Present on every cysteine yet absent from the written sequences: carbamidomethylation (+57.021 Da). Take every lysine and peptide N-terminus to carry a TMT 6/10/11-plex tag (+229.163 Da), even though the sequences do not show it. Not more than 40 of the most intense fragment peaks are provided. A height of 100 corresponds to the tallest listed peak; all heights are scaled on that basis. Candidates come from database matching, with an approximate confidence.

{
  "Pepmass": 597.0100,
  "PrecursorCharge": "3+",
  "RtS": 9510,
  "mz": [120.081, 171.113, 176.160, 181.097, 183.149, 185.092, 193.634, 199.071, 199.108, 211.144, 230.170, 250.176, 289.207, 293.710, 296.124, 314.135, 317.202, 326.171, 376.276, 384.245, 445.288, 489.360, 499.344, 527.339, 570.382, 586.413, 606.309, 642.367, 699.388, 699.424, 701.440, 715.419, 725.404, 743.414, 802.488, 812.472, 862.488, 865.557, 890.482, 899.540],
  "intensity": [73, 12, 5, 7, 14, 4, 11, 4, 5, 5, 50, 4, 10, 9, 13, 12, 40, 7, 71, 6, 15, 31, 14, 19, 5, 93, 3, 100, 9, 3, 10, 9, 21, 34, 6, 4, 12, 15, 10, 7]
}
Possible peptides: {"SPIDTFPTDPIK": 0.99}
Mods: only the fixed ones | Intensity explained: 89% | Cleavages seen: 10 of 11 | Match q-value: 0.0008 | Taxon: Homo sapiens | Precursor neutral mass: 1788.008 Da | Order not fixed by the main ion series: P2-I3
Matched peaks: 376.276 y1+, 489.360 y2+, 586.413 y3+, 293.710 y3++, 701.440 y4+, 802.488 y5+, 899.540 y6+, 317.202 b1+, 527.339 b3+, 642.367 b4+, 743.414 b5+, 890.482 b6+, 725.404 b5-H2O+, 289.207 a1+, 499.344 a3+, 715.419 a5+, 862.488 a6+, 171.113 internal-PT-CO, 181.097 internal-PT-H2O, 183.149 internal-PI-CO, 199.108 internal-PT, 211.144 internal-PI, 296.124 internal-PTD-H2O, 314.135 internal-PTD, 326.171 internal-PID, 120.081 Imm-F, 230.170 whole tag

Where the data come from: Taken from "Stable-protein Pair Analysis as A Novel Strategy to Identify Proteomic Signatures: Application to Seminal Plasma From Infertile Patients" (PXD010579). Species of origin: Homo sapiens. Sample details: material: seminal plasma. Enzyme used for proteolysis: trypsin. Instrument: LTQ Orbitrap Velos (fragmentation by HCD).